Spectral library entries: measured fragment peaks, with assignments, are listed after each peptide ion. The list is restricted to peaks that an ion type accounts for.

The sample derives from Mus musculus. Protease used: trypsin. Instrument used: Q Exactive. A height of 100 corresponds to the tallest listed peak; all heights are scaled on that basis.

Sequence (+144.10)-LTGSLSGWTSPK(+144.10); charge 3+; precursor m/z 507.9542
145.108	12	intact tag
159.092	74	imm. W
161.092	5	TS-CO internal
171.076	7	TS-H2O internal
189.087	8	TS internal
194.638	16	y2^2+
229.148	5	y3-H2O^2+
258.193	8	b1
291.215	53	y1
388.267	100	y2
416.263	9	b3
457.289	62	y3-H2O
475.300	34	y3
485.284	27	b4-H2O
503.295	39	b4
576.348	21	y4
588.385	7	a5
598.368	20	b5-H2O
616.379	15	b5
685.401	14	b6-H2O
703.411	12	b6
742.422	21	b7-H2O
760.432	22	b7
Confidence: 99%

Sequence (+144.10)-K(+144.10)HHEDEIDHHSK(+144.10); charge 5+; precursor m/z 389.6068
102.055	5	imm. E
110.071	100	imm. H
145.109	7	intact tag
225.098	6	HS internal
227.066	2	ED-H2O internal
245.077	3	ED internal
247.130	4	HH-CO internal
249.151	4	y3-H2O^2+
253.093	6	DH internal
258.156	8	y3^2+
267.108	2	HE internal
275.125	5	HH internal
277.686	4	b2^2+
291.215	17	y1
312.503	5	b5^3+
326.686	3	y4^2+
346.216	4	b3^2+
360.236	3	y2-H2O
364.125	3	HED-H2O internal
378.247	35	y2
382.136	3	HED internal
410.737	5	b4^2+
417.306	2	b1
468.250	15	b5^2+
497.295	4	y3-H2O
515.306	8	y3
526.371	3	a2
532.772	3	b6^2+
554.366	4	b2
Confidence: 99%